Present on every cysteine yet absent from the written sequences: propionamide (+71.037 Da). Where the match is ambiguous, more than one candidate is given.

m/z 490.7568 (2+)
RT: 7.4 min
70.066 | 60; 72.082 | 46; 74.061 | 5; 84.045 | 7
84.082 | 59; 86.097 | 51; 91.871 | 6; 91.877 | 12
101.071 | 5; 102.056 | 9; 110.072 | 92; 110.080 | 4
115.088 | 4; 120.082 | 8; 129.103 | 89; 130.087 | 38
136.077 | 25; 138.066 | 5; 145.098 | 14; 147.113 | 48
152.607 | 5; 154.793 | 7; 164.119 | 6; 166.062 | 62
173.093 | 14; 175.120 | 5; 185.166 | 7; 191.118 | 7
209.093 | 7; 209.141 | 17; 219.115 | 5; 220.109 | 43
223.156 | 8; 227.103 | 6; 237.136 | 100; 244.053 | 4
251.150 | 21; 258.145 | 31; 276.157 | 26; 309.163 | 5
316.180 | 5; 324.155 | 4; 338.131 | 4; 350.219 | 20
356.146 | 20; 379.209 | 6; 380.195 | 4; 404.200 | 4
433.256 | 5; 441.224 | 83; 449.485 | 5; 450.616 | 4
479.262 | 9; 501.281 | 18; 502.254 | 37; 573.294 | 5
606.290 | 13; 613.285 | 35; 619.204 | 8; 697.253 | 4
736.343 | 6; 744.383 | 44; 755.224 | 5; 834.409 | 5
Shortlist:
1. VHLT(fo)PEEK (90%)
Modified residues: formylation on T4
Formula: C43H69N11O15
Precursor error: +1.6 ppm
Backbone bonds with an ion: 6 of 7
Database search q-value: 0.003
Observed mass: 979.499 Da
Matched peaks: [(70.066, "imm P"), (72.082, "imm V"), (84.045, "imm E-H2O"), (84.082, "imm K-NH3"), (86.097, "imm L/I"), (102.056, "imm E"), (110.072, "imm H"), (129.103, "y1-H2O"), (130.087, "y1-NH3"), (147.113, "y1"), (209.093, "int(T(fo)P-H2O)"), (209.141, "a2"), (223.156, "int(HL-CO)"), (227.103, "int(T(fo)P)"), (237.136, "b2"), (251.150, "int(HL)"), (258.145, "y2-H2O"), (276.157, "y2"), (350.219, "b3"), (356.146, "int(T(fo)PE)"), (380.195, "int(HLT(fo))"), (441.224, "y7 2+"), (479.262, "b4"), (502.254, "y4"), (613.285, "y5-H2O"), (744.383, "y6"), (834.409, "b7")]

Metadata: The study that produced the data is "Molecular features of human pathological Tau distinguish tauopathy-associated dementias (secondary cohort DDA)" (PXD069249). Source species: Homo sapiens. Conditions of this sample: material: brain tissue, Brodmann area 39; extract: sarkosyl-insoluble fraction; clinical group: progressive supranuclear palsy. Protease for the digest: trypsin. The mass spectrometer used was Q Exactive HF, with HCD as the fragmentation method.